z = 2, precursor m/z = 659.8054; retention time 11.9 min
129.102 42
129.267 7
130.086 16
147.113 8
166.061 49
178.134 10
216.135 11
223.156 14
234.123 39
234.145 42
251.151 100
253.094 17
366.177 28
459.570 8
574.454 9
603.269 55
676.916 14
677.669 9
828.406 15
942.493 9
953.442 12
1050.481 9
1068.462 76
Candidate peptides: {"IHDSNC(cam)SGTLSK": "fairly confident"}
Formula: C52H87N17O21S
Error: -1.6 ppm
Intensity explained: 70%
Bonds covered: 5 of 11
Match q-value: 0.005
Organism: Dictyostelium discoideum
Measured neutral mass: 1317.596 Da
Residues the ladder does not order: S4-L10
Marked peaks: y1+ at 147.113, y2+ at 234.145, y9+ at 953.442, y10+ at 1068.462, y11++ at 603.269, b2+ at 251.151, b3+ at 366.177, y1-H2O+ at 129.102, y1-NH3+ at 130.086, y2-H2O+ at 216.135, a2+ at 223.156, internal-HD at 253.094

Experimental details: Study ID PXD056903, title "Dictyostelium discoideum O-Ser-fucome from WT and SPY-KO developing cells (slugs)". Species: Dictyostelium discoideum. Digestion of the proteins employed trypsin. Acquisition: HCD on Q Exactive Plus.